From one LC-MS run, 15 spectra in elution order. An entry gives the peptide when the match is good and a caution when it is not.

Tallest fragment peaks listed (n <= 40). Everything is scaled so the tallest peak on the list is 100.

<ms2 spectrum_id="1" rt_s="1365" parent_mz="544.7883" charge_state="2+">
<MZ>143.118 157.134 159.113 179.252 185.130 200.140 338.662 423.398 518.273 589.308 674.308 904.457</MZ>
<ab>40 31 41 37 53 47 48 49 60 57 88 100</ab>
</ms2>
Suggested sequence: AITDVATNQR
How sure: 80%
Runners-up: anything else (prob. 20%)
Measured neutral mass: 1087.562 Da
Explained peaks: a2 (157.13); b2 (185.13); y4 (518.27); y5 (589.31); y8 (904.46)

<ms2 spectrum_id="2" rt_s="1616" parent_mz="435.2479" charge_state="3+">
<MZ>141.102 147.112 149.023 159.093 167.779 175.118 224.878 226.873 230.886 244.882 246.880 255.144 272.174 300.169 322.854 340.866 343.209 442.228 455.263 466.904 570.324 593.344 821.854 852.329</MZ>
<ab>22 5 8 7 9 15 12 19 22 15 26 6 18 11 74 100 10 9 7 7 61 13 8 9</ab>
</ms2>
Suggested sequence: unknown
Measured neutral mass: 1302.722 Da

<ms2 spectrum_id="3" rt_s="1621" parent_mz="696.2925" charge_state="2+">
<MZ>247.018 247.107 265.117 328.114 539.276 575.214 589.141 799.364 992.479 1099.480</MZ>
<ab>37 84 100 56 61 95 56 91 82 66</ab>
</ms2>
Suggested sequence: EYDNAMETYQK
How sure: 85%
Runners-up: anything else (prob. 15%)
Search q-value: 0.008
Measured neutral mass: 1390.570 Da
Explained peaks: a2 (265.12); y4 (539.28); b5-H2O (575.21); y6 (799.36); y9 (1099.48)

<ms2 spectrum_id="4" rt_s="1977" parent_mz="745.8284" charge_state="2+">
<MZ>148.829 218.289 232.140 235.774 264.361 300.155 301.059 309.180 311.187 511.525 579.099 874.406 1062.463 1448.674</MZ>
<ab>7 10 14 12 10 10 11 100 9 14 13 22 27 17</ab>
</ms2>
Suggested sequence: DAIEGMNGQDLDGR
How sure: 90%
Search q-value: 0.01
Measured neutral mass: 1489.642 Da
Explained peaks: y2 (232.14); b3 (300.16); y8 (874.41); y10 (1062.46)

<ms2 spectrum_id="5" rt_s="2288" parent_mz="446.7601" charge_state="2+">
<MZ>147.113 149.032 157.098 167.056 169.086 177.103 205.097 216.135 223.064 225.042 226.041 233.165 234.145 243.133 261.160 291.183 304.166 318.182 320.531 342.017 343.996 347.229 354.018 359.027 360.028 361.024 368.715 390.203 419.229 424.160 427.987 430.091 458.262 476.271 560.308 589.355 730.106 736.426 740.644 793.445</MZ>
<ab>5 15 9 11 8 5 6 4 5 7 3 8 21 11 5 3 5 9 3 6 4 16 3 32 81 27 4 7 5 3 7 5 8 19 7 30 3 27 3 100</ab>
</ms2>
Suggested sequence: VGFLEISK
How sure: 99%
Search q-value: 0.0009
Measured neutral mass: 891.506 Da
Explained peaks: y1 (147.11); b2 (157.10); internal-GF-CO (177.10); internal-GF (205.10); y2-H2O (216.14); internal-FL-CO (233.17); y2 (234.15); internal-LE (243.13); internal-FL (261.16); b3 (304.17); internal-GFL (318.18); y3 (347.23); y6^2+ (368.72); internal-FLE (390.20); y4-H2O (458.26); y4 (476.27); y5 (589.36); y6 (736.43); y7 (793.45)

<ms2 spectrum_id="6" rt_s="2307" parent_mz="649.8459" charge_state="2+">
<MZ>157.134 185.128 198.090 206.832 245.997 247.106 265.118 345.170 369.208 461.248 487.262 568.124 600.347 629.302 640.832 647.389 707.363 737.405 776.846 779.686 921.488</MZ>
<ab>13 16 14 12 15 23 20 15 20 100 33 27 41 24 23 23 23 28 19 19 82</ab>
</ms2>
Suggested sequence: no confident match
Measured neutral mass: 1297.677 Da

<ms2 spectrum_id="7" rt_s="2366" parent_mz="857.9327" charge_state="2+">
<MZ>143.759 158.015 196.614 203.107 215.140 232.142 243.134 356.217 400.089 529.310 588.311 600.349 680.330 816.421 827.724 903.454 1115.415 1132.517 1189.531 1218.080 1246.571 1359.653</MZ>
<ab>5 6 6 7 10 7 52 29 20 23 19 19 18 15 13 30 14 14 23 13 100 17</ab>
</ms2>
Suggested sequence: unassigned
Measured neutral mass: 1713.851 Da

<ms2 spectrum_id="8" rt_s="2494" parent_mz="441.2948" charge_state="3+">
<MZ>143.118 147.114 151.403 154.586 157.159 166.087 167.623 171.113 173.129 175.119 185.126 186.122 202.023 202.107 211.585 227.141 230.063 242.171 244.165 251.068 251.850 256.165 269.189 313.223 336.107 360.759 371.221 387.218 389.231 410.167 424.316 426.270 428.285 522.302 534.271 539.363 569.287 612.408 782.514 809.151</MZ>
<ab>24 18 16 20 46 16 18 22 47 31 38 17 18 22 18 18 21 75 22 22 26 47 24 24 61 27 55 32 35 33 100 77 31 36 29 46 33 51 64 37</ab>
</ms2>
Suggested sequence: unassigned
Measured neutral mass: 1320.863 Da

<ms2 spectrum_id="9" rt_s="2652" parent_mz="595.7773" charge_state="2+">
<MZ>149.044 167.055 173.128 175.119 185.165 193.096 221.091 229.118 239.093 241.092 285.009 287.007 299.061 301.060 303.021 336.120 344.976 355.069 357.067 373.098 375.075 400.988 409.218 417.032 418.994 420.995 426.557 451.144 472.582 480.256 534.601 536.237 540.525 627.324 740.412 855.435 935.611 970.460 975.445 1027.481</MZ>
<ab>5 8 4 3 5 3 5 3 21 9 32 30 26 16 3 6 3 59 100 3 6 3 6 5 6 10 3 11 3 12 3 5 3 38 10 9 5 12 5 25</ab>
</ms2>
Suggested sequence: YGDDIFASFR
How sure: 99%
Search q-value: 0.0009
Measured neutral mass: 1189.540 Da
Explained peaks: y1 (175.12); a2 (193.10); b2 (221.09); b3 (336.12); y3 (409.22); b4 (451.14); y4 (480.26); y5 (627.32); y6 (740.41); y7 (855.44); y8 (970.46); y9 (1027.48)

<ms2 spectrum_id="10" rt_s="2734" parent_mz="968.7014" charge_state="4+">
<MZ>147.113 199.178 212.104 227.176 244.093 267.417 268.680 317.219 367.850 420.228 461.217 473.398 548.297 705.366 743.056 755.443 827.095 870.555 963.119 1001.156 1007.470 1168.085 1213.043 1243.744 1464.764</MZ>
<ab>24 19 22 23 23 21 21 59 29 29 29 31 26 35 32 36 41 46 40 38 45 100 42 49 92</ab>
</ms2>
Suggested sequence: unknown
Measured neutral mass: 3870.776 Da

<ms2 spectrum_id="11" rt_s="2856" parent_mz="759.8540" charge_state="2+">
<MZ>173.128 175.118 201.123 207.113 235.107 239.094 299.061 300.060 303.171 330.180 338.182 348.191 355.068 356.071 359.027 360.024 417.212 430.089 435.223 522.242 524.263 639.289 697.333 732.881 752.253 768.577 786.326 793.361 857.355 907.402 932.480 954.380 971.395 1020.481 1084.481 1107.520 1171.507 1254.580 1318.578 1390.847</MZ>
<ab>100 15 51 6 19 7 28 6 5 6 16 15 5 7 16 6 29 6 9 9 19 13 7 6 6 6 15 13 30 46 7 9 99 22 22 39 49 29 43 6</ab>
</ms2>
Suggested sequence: unidentified
Measured neutral mass: 1517.693 Da

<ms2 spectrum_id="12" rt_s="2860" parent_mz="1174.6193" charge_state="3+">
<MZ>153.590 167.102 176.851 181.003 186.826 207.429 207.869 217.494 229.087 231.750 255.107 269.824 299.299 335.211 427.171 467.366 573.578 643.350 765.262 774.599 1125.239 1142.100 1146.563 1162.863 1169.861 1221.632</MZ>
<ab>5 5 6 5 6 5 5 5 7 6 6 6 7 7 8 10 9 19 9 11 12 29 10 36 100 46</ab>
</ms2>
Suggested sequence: not identified
Measured neutral mass: 3520.836 Da

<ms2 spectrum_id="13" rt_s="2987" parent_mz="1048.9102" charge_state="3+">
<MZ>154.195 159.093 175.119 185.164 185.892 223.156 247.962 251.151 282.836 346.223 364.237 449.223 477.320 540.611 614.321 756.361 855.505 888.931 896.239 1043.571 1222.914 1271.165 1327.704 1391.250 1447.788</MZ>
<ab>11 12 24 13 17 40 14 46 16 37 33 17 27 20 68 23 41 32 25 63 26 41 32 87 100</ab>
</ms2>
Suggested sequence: HLILKEDDIVGILETEDIKDLKPLNDR
How sure: 60%
Runners-up: anything else (prob. 40%)
Measured neutral mass: 3143.709 Da
Explained peaks: y1 (175.12); a2 (223.16); b2 (251.15); b3-H2O (346.22); b3 (364.24); b4 (477.32); y5 (614.32); y7 (855.51); y24^2+ (1391.25); y25^2+ (1447.79)

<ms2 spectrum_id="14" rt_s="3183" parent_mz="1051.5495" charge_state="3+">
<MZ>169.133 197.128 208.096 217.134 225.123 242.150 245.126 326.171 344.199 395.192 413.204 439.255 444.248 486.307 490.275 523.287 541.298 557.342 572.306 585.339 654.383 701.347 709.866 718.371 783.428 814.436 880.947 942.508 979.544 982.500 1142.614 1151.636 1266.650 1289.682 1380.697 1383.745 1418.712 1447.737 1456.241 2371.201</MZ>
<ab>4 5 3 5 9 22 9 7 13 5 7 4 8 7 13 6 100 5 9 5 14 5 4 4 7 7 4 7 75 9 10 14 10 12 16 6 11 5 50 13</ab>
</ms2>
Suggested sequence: IQPFVLDELKEAFELNDTAPVELPPAEK
How sure: 90%
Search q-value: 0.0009
Measured neutral mass: 3151.627 Da
Explained peaks: internal-PV-CO (169.13); internal-PV (197.13); internal-PF-CO (217.13); b2-NH3 (225.12); b2 (242.15); internal-PF (245.13); internal-PVE (326.17); internal-PFV (344.20); internal-PPAE (395.19); internal-PVEL (439.26); y4 (444.25); y9^2+ (490.28); y5-H2O (523.29); y5 (541.30); a5 (557.34); internal-PFVLD (572.31); b5 (585.34); y6 (654.38); internal-PFVLDE (701.35); y7 (783.43); b8 (942.51); y9 (979.54); y11 (1151.64); y12 (1266.65); y13 (1380.70); b12 (1383.75); y26-NH3^2+ (1447.74); y26^2+ (1456.24)

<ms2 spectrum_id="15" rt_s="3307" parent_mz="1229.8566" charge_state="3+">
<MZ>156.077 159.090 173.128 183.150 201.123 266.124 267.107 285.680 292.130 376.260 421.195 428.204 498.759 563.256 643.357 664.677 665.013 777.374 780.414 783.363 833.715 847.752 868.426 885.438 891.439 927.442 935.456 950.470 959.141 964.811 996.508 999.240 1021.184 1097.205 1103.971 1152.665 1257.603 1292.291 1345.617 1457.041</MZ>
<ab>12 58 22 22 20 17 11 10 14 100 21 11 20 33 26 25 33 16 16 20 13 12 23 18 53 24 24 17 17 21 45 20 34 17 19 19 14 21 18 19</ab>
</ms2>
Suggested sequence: not identified
Measured neutral mass: 3686.548 Da

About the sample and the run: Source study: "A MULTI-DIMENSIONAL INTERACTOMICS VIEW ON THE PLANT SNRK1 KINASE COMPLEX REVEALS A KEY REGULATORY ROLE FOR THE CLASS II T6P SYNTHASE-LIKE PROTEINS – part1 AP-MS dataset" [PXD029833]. The material is from Arabidopsis thaliana. Proteins were cut into peptides with trypsin.